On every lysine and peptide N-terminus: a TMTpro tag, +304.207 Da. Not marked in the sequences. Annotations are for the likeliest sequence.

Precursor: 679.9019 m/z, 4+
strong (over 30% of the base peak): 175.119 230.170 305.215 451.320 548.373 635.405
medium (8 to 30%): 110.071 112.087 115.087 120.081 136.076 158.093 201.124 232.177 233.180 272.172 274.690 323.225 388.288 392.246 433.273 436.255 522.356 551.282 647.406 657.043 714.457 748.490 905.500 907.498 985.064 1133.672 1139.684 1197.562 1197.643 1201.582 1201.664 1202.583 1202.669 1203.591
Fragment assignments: 274.69 [y2 2+], 305.22 [whole tag], 451.32 [y1], 548.37 [y2], 635.41 [y3], 657.04 [b9 3+], 714.46 [b4 2+], 748.49 [y4], 985.06 [b9 2+]
Call: KKEEPSQNDISPK 90%
Molecular formula: C95[13C]28H206N22[15N]8O36; Intensity explained: 39%; Bonds covered: 5 of 12; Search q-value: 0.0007; Taxon: Homo sapiens; Neutral mass: 2715.578 Da; Stretches of unproven order: K1-E4, P5-D9

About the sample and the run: The sample derives from Homo sapiens. Sample details: strain: LNCaP; material: nuclear lysate. The protease here was trypsin. Precursors were fragmented using HCD; instrument: Orbitrap Exploris 480.